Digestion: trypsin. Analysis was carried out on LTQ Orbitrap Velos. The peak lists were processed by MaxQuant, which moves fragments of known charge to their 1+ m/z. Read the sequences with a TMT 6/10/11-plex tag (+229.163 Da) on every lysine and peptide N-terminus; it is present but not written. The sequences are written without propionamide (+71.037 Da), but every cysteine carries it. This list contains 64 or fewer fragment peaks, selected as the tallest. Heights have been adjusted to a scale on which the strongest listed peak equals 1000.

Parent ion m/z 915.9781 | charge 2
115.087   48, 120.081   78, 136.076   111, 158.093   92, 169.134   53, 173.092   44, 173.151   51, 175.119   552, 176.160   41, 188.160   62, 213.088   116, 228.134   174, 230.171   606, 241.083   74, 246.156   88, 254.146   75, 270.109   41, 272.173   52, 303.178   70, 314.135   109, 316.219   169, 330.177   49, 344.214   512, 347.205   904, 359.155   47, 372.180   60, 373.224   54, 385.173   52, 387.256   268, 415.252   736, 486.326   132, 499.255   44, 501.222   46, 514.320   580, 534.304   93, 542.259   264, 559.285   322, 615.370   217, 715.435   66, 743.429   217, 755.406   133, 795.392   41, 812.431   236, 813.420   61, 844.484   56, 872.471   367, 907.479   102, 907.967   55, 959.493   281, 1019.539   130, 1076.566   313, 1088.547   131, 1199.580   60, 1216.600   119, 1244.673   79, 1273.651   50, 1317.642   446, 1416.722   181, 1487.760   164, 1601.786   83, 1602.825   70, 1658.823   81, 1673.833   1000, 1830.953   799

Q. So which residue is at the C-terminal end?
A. Arginine [R].

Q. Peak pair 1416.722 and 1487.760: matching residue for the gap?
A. Subtraction gives 71.038, which matches the residue mass of alanine (A) (71.037).

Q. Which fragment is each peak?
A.
y3 347.205
precursor 1830.953
b2 415.252
whole tag 230.171
b3 514.320
y1 175.119
b1 344.214
y12 1317.642
b6 872.471
y5 559.285
b8 1076.566
y9 959.493
a2 387.256
y5-NH3 542.259
y8 812.431
b5 743.429
b4 615.370
y13 1416.722
a1 316.219
y14 1487.760
y7 755.406
a3 486.326
y10 1088.547
b7 1019.539
y11 1216.600
internal PD 213.088
internal PDT 314.135
precursor-NH3++ 907.479
y1-NH3 158.093
y2 246.156
F immonium 120.081
a5 715.435
y11-NH3 1199.580
internal PDTA 385.173
y3-NH3 330.177
internal TQE 359.155
internal TA 173.092
y8-NH3 795.392

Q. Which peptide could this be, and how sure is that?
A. {"NAVTQEFGPVPDTAR": 0.99}

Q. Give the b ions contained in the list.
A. b1, b2, b3, b4, b5, b6, b7 and b8.

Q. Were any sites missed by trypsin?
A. None were missed.

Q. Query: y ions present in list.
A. y1, y2, y3, y5, y7, y8, y9, y10, y11, y12, y13 and y14.